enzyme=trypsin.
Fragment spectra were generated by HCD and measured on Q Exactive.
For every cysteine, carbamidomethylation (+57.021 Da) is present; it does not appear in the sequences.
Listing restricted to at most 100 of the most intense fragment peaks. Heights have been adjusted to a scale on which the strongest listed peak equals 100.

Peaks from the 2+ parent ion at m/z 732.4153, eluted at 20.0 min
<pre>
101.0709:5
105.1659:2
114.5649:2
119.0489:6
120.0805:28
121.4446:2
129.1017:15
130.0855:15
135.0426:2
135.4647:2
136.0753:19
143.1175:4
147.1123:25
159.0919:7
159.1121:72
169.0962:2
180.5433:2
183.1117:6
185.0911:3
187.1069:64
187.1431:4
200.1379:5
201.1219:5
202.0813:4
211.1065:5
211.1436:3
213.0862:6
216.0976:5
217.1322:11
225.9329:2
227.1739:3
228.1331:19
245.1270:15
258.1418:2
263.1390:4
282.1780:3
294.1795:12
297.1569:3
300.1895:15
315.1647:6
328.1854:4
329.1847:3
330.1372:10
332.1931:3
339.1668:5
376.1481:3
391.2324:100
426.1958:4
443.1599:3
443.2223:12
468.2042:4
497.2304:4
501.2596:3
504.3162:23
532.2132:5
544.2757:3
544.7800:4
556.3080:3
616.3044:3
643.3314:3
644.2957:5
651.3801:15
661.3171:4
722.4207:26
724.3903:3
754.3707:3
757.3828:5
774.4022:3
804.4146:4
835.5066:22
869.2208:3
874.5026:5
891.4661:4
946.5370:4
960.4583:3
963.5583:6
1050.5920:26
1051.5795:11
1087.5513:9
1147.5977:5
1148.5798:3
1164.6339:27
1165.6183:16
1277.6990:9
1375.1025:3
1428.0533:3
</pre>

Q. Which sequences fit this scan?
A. SVINSQLAFLPFK
Conf.: very strong, 99%
Close rivals: none found

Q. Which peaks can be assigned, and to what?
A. y3 (391.2324) | a2 (159.1121) | b2 (187.1069) | immonium F (120.0805) | y10 (1164.6339) | y6 (722.4207) | y9 (1050.5920) | y1 (147.1123) | y4 (504.3162) | y7 (835.5066) | internal IN (228.1331) | y1-H2O (129.1017) | internal PF (245.1270) | y1-NH3 (130.0855) | y5 (651.3801) | b3 (300.1895) | internal INSQ (443.2223) | y2 (294.1795) | internal PF-CO (217.1322) | internal NSQ (330.1372) | y8 (963.5583) | internal INS (315.1647) | internal IN-CO (200.1379) | y10-NH3 (1147.5977) | immonium Q (101.0709) | internal SQ (216.0976) | internal NS (202.0813) | y8-NH3 (946.5370) | b7-H2O (724.3903) | internal LAF (332.1931) | internal LP (211.1436) | b3-H2O (282.1780) | b5 (501.2596) | b2-H2O (169.0962)